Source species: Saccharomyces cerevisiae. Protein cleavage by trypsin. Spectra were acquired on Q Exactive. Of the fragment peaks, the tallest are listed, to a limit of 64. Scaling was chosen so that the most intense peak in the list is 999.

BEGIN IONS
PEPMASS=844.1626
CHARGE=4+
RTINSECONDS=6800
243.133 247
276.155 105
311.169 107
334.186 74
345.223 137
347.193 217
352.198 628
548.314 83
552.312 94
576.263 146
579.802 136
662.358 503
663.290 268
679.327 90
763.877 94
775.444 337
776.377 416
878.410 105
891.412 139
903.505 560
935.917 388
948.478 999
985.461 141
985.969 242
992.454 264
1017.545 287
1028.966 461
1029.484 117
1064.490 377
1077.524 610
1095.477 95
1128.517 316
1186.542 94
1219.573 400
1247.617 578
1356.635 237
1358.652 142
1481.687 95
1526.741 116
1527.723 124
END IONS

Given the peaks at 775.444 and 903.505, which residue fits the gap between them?
Here the gap is 128.061, a match for glutamine (Q) with its residue mass of 128.059.

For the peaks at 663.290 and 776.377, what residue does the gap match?
Observed difference: 113.087. Matching residue: leucine or isoleucine (L/I). Residue mass: 113.084.

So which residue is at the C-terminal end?
K, lysine.

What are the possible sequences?
1. TLHPVNLQNTGAASVDNDGLHNLTDISNDAEK (99%)

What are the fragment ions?
276.155 y2
311.169 int(PVN)
334.186 b3-H2O
347.193 y3
352.198 b3
548.314 b5
552.312 int(PVNLQ)
576.263 y5
579.802 b11-NH3++
662.358 b6
663.290 y6
763.877 y14++
775.444 b7
776.377 y7
878.410 y16++
891.412 y8
903.505 b8
935.917 y17++
985.461 y18++
985.969 y18++ M+1
992.454 y9
1017.545 b9
1028.966 y19++
1064.490 y20++
1128.517 y22++
1219.573 y11
1356.635 y12
1526.741 y14

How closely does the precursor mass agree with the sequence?
The expected m/z is 844.1618, making the error +0.9 ppm.

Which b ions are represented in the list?
b3, b5, b6, b7, b8 and b9.

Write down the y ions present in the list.
y2, y3, y5, y6, y7, y8, y9, y11, y12, y14, y16, y17, y18, y19, y20 and y22.

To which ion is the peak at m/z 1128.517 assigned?
m/z 1128.517: y22++, the last 22 residues (GAASVDNDGLHNLTDISNDAEK), charge 2+.